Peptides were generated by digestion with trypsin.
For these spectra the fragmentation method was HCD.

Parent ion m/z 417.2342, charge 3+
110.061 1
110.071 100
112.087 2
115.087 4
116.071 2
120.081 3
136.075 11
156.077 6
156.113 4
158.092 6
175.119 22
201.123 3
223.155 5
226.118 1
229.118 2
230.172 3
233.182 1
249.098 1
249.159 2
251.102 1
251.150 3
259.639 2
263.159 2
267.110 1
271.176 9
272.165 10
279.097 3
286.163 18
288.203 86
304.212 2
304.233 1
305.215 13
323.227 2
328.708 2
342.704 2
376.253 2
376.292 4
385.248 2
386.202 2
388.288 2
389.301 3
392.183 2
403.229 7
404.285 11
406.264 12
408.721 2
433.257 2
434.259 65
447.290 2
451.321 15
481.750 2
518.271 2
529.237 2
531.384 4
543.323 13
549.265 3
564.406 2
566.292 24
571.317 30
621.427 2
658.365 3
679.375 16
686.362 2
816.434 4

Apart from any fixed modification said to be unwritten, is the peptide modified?
Yes, it has a TMTpro tag on the N-terminus.

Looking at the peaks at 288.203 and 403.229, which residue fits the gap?
Peak-to-peak difference 115.026; matches aspartate (D), residue mass 115.027.

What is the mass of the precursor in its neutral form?
1248.681 Da, found by subtracting 1.00728 from the m/z and multiplying the difference by 3.

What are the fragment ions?
110.071 H immonium; 112.087 R-NH3 immonium; 136.075 Y immonium; 158.092 y1-NH3+; 175.119 y1+; 201.123 int. DL-CO; 223.155 int. HI-CO; 229.118 int. DL; 251.102 int. YD-CO; 251.150 int. HI; 271.176 y2-NH3+; 279.097 int. YD; 286.163 b2++; 288.203 y2+; 305.215 tag ion; 342.704 b3++; 386.202 y3-NH3+; 392.183 int. IYD; 403.229 y3+; 406.264 a1+; 408.721 y6++; 434.259 b1+; 481.750 b5++; 529.237 int. HIYD; 543.323 a2+; 549.265 y4-NH3+; 566.292 y4+; 571.317 b2+; 679.375 y5+; 816.434 y6+

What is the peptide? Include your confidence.
[+304.2071]-EHIYDLR - almost certain, 99%

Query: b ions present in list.
b1, b2, b3 and b5.

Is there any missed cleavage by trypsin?
Zero.

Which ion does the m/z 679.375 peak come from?
m/z 679.375 is y5+: the last 5 residues (IYDLR), charge 1+.